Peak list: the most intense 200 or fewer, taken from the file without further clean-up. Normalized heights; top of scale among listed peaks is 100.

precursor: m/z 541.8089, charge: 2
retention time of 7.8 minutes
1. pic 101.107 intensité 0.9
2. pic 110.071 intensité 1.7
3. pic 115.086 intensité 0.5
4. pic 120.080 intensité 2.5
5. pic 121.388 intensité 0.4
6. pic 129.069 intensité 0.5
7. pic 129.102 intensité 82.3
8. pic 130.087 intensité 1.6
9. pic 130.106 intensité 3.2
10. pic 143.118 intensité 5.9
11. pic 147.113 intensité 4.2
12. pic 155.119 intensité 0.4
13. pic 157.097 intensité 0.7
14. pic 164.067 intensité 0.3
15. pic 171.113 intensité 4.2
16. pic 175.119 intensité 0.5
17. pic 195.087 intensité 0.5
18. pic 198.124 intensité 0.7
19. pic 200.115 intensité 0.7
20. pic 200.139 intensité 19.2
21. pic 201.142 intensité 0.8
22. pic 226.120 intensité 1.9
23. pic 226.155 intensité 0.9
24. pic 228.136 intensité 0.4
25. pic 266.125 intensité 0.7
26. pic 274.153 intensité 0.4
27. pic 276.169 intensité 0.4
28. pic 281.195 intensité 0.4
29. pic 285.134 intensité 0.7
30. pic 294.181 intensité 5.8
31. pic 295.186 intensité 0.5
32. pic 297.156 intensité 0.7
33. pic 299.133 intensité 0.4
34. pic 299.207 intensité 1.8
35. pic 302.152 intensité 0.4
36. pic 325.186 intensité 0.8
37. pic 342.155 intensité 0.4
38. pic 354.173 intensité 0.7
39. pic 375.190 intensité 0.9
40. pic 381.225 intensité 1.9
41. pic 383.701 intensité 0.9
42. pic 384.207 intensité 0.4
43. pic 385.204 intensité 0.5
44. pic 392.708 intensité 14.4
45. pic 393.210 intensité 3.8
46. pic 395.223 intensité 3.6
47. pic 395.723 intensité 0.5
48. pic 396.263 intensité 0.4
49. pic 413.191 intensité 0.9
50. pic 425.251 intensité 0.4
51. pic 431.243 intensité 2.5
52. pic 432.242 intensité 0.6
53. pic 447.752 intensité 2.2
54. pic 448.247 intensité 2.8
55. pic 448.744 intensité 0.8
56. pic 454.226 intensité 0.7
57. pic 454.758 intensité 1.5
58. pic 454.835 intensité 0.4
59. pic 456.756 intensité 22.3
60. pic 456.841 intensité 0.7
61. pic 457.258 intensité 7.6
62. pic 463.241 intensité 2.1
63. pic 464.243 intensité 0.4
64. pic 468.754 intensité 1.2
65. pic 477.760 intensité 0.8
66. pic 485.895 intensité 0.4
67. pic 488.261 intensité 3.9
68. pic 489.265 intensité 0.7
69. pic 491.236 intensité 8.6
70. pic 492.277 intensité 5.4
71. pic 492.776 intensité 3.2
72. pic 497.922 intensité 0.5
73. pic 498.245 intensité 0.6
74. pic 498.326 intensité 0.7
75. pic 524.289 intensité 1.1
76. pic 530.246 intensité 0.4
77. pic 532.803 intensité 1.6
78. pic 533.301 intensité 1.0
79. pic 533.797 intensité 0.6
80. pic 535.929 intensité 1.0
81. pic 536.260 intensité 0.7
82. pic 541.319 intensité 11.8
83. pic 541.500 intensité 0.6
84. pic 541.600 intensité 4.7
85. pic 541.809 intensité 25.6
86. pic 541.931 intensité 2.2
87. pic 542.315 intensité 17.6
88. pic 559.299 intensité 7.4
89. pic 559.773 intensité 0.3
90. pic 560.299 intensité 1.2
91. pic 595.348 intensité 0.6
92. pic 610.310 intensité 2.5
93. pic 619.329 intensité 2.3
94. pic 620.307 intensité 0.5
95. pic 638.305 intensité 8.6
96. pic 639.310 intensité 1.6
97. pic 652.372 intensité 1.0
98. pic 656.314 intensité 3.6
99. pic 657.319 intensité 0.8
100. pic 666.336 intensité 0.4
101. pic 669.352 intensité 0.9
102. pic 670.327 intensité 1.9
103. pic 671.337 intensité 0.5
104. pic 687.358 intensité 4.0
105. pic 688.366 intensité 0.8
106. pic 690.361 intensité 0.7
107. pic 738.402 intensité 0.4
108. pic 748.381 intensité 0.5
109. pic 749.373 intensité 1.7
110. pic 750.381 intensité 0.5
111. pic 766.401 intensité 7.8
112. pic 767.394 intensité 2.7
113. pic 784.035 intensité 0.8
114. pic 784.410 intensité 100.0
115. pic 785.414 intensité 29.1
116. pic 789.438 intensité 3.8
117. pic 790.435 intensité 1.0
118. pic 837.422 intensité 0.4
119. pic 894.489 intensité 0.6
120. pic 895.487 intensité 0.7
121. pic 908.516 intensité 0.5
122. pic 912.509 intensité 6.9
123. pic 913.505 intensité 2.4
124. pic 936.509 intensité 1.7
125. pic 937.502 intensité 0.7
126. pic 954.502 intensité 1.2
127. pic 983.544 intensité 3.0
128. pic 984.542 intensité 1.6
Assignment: VAKPQAGHFK [99%]
Modified residues: none
Matched intensity: 86%
Bond coverage: 9 of 9
Source protein: Large ribosomal subunit protein uL3 (rplC, B2UMU0)
Protein positions: 62-71
Protein's organism: Akkermansia muciniphila
Order taken from the database: none
Interpreted peaks: [(784.410, "y7+"), (129.102, "y1-H2O+"), (785.414, "y7+ M+1"), (541.809, "prec++"), (456.756, "y8++"), (200.139, "internal-AK"), (542.315, "prec++ M+1"), (392.708, "y7++"), (638.305, "internal-PQAGHF"), (491.236, "internal-PQAGH"), (457.258, "y8++ M+1"), (559.299, "y5+"), (912.509, "y8+"), (143.118, "a2+"), (294.181, "y2+"), (492.277, "y9++"), (171.113, "b2+"), (147.113, "y1+"), (687.358, "y6+"), (488.261, "y4+"), (393.210, "y7++ M+1"), (789.438, "b8+"), (395.223, "b8++"), (130.106, "y1-H2O+ M+1"), (492.776, "y9++ M+1"), (983.544, "y9+"), (448.247, "y8-NH3++"), (767.394, "y7-NH3+"), (431.243, "y3+"), (120.080, "immonium F"), (913.505, "y8+ M+1"), (670.327, "y6-NH3+"), (226.120, "internal-PQ"), (299.207, "b3+"), (936.509, "b9+"), (110.071, "immonium H"), (639.310, "internal-PQAGHF M+1"), (130.087, "y1-NH3+"), (532.803, "prec-H2O++"), (984.542, "y9+ M+1"), (560.299, "y5+ M+1"), (468.754, "b9++"), (790.435, "b8+ M+1"), (652.372, "b7+"), (533.301, "prec-H2O++ M+1"), (413.191, "internal-AGHF"), (226.155, "internal-KP"), (101.107, "immonium K"), (201.142, "internal-AK M+1"), (688.366, "y6+ M+1"), (489.265, "y4+ M+1"), (297.156, "internal-PQA"), (895.487, "y8-NH3+"), (266.125, "internal-AGH"), (198.124, "internal-PQ-CO"), (285.134, "internal-HF"), (432.242, "y3+ M+1"), (395.723, "b8++ M+1"), (295.186, "y2+ M+1"), (908.516, "a9+"), (195.087, "internal-GH"), (276.169, "y2-H2O+"), (425.251, "internal-AKPQ"), (396.263, "b4+"), (281.195, "b3-H2O+"), (342.155, "internal-GHF")]

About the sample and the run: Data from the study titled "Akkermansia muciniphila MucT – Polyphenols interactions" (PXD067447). The material is from Akkermansia muciniphila ATCC BAA-835. Experimental condition: strain: MucT (ATCC BAA-835); material: cells; medium: basal medium; treatment: vehicle control; time: 21 h. The peptides result from digestion with trypsin. Data were collected with HCD fragmentation on Orbitrap Exploris 480.